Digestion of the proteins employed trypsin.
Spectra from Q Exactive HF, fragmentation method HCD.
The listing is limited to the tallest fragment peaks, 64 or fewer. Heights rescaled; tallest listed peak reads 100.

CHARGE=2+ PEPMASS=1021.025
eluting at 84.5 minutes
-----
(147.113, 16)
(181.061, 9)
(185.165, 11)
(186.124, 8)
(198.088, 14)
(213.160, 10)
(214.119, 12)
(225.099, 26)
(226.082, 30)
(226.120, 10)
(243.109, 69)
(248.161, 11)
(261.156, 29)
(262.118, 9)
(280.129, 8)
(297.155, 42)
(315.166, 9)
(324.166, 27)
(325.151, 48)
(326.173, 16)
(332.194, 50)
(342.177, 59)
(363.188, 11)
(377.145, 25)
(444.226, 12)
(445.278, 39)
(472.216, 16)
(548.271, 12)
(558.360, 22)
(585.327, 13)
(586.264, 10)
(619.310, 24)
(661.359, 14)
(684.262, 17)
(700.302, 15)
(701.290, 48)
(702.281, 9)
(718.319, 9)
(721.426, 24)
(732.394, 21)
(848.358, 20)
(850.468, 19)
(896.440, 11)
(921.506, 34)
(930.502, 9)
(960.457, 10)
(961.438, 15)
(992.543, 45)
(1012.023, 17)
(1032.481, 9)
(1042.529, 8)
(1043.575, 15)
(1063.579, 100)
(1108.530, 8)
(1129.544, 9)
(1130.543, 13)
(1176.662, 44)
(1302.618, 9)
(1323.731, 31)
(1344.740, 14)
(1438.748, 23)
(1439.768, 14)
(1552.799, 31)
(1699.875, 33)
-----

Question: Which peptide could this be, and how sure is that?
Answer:
1. QNVFNDFIAAAEYLIANK (99%)

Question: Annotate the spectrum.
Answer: y10 1063.579, b2 243.109, b3 342.177, y3 332.194, b6-NH3 701.290, b3-NH3 325.151, y9 992.543, y11 1176.662, y4 445.278, y8 921.506, y15 1699.875, y14 1552.799, y12 1323.731, b2-NH3 226.082, y2 261.156, b3-H2O 324.166, b2-H2O 225.099, internal FND 377.145, y6 721.426, y13 1438.748, y5 558.360, b7-NH3 848.358, y7 850.468, p-H2O++ 1012.023, y1 147.113, b4-NH3 472.216, b8-NH3 961.438, b6-H2O 700.302, internal NV 214.119, b5-NH3 586.264, b8-H2O 960.457, b12-H2O 1302.618, b9-NH3 1032.481, b6 718.319, y3-NH3 315.166, internal FN 262.118, internal NV-CO 186.124

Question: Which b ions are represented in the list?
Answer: b2, b3 and b6.

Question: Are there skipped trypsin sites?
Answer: Count: 0.

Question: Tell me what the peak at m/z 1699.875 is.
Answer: The peak at m/z 1699.875 is the ion y15, which here means the last 15 residues (FNDFIAAAEYLIANK), charge 1+.